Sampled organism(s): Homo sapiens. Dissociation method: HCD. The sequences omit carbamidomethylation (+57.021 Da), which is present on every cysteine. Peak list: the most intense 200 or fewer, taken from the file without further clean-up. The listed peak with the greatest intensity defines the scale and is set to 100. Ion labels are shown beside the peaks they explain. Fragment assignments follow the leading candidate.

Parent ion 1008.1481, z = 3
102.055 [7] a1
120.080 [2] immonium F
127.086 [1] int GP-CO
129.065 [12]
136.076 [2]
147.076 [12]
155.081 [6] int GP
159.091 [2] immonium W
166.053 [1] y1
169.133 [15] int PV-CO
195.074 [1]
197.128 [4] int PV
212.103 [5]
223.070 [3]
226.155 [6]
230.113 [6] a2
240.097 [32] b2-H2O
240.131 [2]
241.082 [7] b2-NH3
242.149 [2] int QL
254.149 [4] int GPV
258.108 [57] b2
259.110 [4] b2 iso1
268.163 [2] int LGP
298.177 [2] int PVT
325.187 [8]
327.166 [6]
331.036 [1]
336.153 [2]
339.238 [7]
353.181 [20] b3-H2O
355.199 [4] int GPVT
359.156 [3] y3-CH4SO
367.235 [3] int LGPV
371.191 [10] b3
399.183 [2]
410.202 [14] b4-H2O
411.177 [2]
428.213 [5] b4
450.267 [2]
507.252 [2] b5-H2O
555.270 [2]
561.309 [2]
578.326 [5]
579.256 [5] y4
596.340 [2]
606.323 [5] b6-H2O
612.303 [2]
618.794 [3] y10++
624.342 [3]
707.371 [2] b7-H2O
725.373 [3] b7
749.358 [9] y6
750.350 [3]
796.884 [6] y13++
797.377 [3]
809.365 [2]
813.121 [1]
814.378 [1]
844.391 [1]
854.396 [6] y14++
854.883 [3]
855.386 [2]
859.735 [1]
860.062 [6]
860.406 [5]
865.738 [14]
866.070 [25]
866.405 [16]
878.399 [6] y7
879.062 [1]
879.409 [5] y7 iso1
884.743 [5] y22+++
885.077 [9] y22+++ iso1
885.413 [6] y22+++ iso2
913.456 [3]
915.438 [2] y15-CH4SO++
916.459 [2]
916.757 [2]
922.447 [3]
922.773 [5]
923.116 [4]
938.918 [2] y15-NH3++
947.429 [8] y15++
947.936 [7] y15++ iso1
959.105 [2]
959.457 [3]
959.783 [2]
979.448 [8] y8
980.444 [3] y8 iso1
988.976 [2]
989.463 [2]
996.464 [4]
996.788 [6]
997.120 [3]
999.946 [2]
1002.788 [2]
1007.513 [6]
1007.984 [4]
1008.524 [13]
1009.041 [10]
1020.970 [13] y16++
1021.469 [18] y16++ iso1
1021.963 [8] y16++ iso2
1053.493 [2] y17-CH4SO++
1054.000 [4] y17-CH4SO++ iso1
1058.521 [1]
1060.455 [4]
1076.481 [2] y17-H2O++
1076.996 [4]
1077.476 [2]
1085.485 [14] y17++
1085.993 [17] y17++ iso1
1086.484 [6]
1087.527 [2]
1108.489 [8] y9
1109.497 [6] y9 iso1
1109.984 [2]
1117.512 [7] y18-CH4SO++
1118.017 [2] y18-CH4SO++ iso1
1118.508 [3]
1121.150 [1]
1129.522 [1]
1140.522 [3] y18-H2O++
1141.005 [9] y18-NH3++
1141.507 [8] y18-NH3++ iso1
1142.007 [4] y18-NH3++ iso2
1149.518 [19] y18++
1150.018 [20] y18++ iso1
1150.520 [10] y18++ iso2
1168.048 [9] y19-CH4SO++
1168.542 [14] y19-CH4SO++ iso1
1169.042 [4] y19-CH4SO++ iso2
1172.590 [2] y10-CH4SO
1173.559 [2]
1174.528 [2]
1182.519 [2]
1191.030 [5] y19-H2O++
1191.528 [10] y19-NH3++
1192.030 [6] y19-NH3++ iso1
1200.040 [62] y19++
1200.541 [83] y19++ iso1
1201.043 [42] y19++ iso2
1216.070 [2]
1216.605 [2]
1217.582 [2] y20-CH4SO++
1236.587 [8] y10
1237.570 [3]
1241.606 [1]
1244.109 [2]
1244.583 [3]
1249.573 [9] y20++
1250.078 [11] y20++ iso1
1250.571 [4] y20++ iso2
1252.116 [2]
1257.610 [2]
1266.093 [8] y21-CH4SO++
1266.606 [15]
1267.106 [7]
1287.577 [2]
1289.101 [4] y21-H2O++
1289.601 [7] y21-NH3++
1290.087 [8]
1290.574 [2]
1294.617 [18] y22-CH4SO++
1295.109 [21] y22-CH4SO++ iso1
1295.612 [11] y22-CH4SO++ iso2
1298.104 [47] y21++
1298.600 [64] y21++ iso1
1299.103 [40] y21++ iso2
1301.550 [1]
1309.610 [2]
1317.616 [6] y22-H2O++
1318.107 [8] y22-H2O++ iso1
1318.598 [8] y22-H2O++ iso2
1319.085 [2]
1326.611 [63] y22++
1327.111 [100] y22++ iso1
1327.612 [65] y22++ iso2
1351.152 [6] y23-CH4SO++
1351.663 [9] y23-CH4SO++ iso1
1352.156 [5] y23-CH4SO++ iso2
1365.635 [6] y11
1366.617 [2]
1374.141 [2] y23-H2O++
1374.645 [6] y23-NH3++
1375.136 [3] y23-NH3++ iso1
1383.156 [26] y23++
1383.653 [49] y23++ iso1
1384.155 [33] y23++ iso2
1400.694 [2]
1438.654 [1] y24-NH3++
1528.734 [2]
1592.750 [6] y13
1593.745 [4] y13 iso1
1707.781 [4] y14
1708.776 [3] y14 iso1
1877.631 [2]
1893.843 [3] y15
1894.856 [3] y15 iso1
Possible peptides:
1. EQLGPVTQEFWDNLEKETEGLRQEM[Oxidation] 90%
Modified residues: oxidation on M25 | Calculated mass: 3021.4026 Da | Precursor mass error: +6.6 ppm | Explained intensity: 80% | Protein: Apolipoprotein A-I (APOA1, P02647) | Residues: 86-110 | Protein's organism: Homo sapiens | Measured neutral mass: 3021.422 Da | Order not shown by the fragments: E1-Q2, N13-L14, G20-L21, R22-E24